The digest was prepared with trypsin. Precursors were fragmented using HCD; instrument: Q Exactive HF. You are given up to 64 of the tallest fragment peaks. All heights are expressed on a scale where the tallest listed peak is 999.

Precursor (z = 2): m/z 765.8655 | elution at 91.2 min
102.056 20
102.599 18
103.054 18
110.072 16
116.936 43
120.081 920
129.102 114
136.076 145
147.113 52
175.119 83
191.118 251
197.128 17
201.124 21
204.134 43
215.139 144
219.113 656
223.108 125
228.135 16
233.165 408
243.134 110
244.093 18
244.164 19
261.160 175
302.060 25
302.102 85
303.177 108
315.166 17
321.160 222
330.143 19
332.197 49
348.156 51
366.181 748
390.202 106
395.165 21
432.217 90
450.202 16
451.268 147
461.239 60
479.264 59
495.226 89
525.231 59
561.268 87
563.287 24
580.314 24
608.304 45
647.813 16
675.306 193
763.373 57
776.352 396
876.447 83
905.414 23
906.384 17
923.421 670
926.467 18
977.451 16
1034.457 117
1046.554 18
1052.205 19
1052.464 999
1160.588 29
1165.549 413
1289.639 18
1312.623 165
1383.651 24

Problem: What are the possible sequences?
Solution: FAFIEFTNEEGAR, probability 99%

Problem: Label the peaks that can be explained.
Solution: 175.119 [y(1)], 303.177 [y(3)], 432.217 [y(4)], 561.268 [y(5)], 675.306 [y(6)], 776.352 [y(7)], 923.421 [y(8)], 1052.464 [y(9)], 1165.549 [y(10)], 1312.623 [y(11)], 1383.651 [y(12)], 219.113 [b(2)], 366.181 [b(3)], 479.264 [b(4)], 608.304 [b(5)], 905.414 [y(8)-H2O], 1034.457 [y(9)-H2O], 647.813 [y(11)-H2O(2+)], 191.118 [a(2)], 451.268 [a(4)], 580.314 [a(5)], 215.139 [internal IE-CO], 233.165 [internal FI-CO], 243.134 [internal IE], 244.093 [internal NE], 261.160 [internal FI], 332.197 [internal AFI], 390.202 [internal FIE], 461.239 [internal AFIE], 102.056 [immonium E], 120.081 [immonium F]